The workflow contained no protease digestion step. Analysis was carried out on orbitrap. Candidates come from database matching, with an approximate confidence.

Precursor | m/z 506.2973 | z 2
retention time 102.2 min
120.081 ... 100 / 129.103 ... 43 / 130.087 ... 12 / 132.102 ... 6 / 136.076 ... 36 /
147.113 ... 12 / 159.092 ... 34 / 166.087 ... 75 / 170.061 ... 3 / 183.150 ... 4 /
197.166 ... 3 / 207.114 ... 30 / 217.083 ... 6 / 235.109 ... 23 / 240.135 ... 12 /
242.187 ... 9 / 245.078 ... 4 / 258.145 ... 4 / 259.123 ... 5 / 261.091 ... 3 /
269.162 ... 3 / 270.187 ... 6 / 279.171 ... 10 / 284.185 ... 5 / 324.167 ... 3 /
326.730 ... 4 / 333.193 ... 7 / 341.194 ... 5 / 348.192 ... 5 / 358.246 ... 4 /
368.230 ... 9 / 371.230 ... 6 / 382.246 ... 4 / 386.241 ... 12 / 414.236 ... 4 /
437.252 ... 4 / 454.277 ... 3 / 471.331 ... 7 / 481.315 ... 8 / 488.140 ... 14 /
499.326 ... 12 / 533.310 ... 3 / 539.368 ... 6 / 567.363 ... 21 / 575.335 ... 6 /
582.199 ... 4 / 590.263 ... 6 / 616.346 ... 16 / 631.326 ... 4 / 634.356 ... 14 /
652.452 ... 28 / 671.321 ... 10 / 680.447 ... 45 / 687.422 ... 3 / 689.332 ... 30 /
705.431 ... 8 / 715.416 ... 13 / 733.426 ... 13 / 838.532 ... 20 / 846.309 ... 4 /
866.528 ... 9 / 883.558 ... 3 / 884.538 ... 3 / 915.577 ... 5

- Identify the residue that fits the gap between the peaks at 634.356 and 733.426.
  The residue matching the gap of 99.070 is valine (V), residue mass 99.068.

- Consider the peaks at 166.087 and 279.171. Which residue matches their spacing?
  The distance between the peaks is 113.084, which fits the residue mass of leucine or isoleucine (L/I), 113.084.

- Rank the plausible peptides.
  AYLKGTVLF [99%]

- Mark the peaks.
  immonium F 120.081
immonium Y 136.076
y1 166.087
a2 207.114
b2 235.109
GTV-H2O internal 240.135
LK internal 242.187
GTV internal 258.145
y2 279.171
b3 348.192
GTVL internal 371.230
KGTV internal 386.241
b5 533.310
b6-H2O 616.346
b6 634.356
a7 705.431
b7-H2O 715.416
b7 733.426

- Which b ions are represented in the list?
  b2, b3, b5, b6 and b7.

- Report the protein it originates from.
  Nuclear receptor subfamily 0 group B member 1 (NR0B1, P51843), residues 379 to 387.